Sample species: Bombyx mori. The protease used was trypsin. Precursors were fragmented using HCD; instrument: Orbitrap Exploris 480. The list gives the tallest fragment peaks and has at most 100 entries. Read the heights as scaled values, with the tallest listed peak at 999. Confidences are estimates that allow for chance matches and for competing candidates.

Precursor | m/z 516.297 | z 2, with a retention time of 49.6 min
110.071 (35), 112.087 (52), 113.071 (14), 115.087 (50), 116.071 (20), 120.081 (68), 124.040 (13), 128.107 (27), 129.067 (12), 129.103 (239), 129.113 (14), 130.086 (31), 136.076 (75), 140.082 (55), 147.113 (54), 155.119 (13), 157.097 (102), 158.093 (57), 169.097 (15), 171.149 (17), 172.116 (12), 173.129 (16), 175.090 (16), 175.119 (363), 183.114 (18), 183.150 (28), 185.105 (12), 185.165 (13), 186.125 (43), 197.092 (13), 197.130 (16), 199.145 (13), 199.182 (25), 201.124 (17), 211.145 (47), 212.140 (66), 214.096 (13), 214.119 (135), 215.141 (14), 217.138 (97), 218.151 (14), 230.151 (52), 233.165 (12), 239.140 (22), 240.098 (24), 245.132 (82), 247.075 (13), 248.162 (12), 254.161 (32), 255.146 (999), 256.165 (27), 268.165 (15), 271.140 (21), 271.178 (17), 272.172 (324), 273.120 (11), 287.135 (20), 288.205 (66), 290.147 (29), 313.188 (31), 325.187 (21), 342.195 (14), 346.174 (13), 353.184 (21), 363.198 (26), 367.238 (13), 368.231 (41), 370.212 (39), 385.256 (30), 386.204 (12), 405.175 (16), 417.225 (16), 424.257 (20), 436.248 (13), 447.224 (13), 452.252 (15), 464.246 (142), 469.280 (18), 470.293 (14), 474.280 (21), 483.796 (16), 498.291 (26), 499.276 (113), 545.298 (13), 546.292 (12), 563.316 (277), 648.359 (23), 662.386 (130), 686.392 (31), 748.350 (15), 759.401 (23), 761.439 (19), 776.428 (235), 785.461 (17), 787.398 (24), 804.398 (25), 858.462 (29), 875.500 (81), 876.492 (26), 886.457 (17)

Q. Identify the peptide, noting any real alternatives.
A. GVVNVVTTSR
Match confidence: 0.99

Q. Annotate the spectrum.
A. 175.119 is y1, 563.316 is y5, 129.103 is a2, 776.428 is y7, 464.246 is y4, 662.386 is y6, 157.097 is b2, 875.500 is y8, 158.093 is y1-NH3, 112.087 is immonium R-NH3, 370.212 is b4, 313.188 is int. VVN, 858.462 is y8-NH3, 256.165 is b3, 363.198 is y3, 759.401 is y7-NH3, 353.184 is b4-NH3, 469.280 is b5, 452.252 is b5-NH3, 129.113 is immonium R, 447.224 is y4-NH3, 346.174 is y3-NH3, 545.298 is y5-H2O, 546.292 is y5-NH3
Looks chimeric with: GSQISDLSVK/2 at m/z 517.28, with 147.113 is y1, 273.120 is b3, 386.204 is b4, 648.359 is y6, 761.439 is y7